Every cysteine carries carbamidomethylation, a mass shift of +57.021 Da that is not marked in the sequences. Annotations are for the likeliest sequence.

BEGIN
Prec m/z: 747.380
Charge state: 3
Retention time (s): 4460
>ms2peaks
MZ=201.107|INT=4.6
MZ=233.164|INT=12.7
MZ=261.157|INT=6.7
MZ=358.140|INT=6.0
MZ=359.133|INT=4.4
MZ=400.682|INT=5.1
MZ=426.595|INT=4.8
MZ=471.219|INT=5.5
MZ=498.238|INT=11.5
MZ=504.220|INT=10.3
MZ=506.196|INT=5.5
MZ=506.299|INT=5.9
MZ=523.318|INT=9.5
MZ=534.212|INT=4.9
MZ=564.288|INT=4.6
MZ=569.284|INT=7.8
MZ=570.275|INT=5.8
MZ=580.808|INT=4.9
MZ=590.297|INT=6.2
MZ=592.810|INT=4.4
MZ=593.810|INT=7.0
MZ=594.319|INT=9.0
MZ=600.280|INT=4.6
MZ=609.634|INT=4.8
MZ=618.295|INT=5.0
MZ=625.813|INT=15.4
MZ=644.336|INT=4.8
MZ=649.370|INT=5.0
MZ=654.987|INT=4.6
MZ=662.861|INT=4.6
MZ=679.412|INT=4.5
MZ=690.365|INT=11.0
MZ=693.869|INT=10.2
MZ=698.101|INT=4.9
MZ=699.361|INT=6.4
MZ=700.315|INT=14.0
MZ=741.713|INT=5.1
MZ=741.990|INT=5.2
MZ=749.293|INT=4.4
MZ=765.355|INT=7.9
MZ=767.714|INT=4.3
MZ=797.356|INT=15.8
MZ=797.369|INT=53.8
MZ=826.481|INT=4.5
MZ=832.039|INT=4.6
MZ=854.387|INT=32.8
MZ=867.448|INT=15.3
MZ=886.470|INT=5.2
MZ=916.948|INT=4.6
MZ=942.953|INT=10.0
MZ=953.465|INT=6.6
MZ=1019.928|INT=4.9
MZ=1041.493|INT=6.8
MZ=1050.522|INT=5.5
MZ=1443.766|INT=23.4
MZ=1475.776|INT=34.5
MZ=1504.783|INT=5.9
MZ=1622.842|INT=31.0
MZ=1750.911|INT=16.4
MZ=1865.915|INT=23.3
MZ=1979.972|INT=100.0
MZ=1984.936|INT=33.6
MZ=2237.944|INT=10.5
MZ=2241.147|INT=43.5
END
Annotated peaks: {"y4": 498.238, "y5": 569.284, "y6": 700.315, "y7": 797.369, "y8": 854.387, "y9": 953.465, "y12^2+": 625.813, "y14": 1475.776, "y15": 1622.842, "y16": 1750.911, "y17": 1865.915, "y18": 1979.972, "b2": 261.157, "b5": 618.295, "b6": 765.355, "b11^2+": 644.336, "b12^2+": 693.869, "b13": 1443.766, "y16-NH3^2+": 867.448, "b5-H2O": 600.280, "a2": 233.164, "a5": 590.297, "precursor-NH3^3+": 741.713, "int LNDQ": 471.219}
Candidate peptides:
* FLNDQFPKPLSVGPMAGFM[+15.9949]K, probability 99%
PTMs: oxidation on M19; Molecular formula: C104H158N24O27S2; Theoretical neutral mass: 2239.1170 Da; Explained intensity: 59%; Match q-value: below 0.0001; Observed mass: 2239.118 Da

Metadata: Derived from Flavobacterium johnsoniae. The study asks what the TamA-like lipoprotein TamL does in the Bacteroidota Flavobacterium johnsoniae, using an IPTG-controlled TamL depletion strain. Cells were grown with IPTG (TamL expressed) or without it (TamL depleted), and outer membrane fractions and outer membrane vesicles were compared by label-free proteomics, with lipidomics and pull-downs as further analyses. Conditions of this sample: medium: CYE medium. The proteins were cleaved with trypsin. The instrument was timsTOF Pro.